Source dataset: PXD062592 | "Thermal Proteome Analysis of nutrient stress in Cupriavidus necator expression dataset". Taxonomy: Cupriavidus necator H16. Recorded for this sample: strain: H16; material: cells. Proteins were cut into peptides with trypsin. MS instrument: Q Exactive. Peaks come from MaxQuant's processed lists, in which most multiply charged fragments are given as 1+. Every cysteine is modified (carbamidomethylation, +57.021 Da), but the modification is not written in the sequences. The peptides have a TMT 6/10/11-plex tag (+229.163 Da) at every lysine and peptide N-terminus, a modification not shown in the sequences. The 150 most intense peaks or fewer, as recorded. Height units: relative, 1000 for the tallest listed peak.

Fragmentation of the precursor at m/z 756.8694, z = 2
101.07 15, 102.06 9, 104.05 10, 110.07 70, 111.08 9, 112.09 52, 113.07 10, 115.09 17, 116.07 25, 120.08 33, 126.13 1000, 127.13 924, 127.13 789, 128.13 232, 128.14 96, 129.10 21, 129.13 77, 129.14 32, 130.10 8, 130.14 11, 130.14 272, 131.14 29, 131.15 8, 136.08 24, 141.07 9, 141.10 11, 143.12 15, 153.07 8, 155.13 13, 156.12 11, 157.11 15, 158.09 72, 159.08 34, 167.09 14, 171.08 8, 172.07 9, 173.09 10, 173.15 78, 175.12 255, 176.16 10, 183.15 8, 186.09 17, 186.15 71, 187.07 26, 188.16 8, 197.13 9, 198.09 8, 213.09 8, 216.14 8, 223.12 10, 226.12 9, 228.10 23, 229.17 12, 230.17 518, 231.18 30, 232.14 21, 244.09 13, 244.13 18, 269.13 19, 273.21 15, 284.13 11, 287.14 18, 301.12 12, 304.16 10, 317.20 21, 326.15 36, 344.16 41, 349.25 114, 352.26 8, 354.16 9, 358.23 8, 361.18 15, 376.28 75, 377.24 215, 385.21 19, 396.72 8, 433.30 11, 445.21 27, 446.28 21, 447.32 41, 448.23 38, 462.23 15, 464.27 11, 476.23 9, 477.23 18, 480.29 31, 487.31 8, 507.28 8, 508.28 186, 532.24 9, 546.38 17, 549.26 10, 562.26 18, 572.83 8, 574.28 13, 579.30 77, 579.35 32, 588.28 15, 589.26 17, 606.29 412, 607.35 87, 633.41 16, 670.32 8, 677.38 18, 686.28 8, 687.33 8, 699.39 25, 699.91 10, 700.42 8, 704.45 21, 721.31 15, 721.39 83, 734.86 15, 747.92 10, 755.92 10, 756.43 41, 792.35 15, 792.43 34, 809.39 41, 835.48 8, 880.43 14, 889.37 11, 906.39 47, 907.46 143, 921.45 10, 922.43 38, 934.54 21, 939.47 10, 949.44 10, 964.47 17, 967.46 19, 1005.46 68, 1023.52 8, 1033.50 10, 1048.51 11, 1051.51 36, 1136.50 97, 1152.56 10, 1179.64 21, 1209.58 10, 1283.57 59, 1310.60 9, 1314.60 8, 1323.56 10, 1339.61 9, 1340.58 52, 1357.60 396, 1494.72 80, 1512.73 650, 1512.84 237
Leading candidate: FMVNADGSTGER [99%]
PTMs: only the fixed ones; Monoisotopic mass: 1511.7241 Da; Share of listed intensity explained: 74%; Protein's organism: Cupriavidus necator; Neutral mass: 1511.724 Da; Order taken from the database: none
Marked peaks: 102.06 = E immonium, 104.05 = M immonium, 112.09 = R-NH3 immonium, 120.08 = F immonium, 126.13 = reporter, 127.13 = reporter, 127.13 = reporter, 128.13 = reporter, 128.14 = reporter, 129.13 = reporter, 129.14 = reporter, 130.14 = reporter, 130.14 = reporter, 131.14 = reporter, 131.15 = reporter, 157.11 = y1-H2O, 158.09 = y1-NH3, 175.12 = y1, 230.17 = whole tag, 231.18 = whole tag isotope, 244.09 = internal ADG, 287.14 = y2-NH3, 301.12 = internal NAD, 304.16 = y2, 344.16 = y3-NH3, 349.25 = a1, 361.18 = y3, 377.24 = b1, 445.21 = y4-NH3, 462.23 = y4, 480.29 = a2, 508.28 = b2, 532.24 = y5-NH3, 549.26 = y5, 579.35 = a3, 588.28 = y6-H2O, 589.26 = y6-NH3, 606.29 = y6, 607.35 = b3, 721.31 = y7, 721.39 = b4, 792.35 = y8, 792.43 = b5, 889.37 = y9-NH3, 906.39 = y9, 907.46 = b6, 964.47 = b7, 1005.46 = y10, 1023.52 = a8, 1033.50 = b8-H2O, 1051.51 = b8, 1136.50 = y11, 1152.56 = b9, 1209.58 = b10, 1512.73 = parent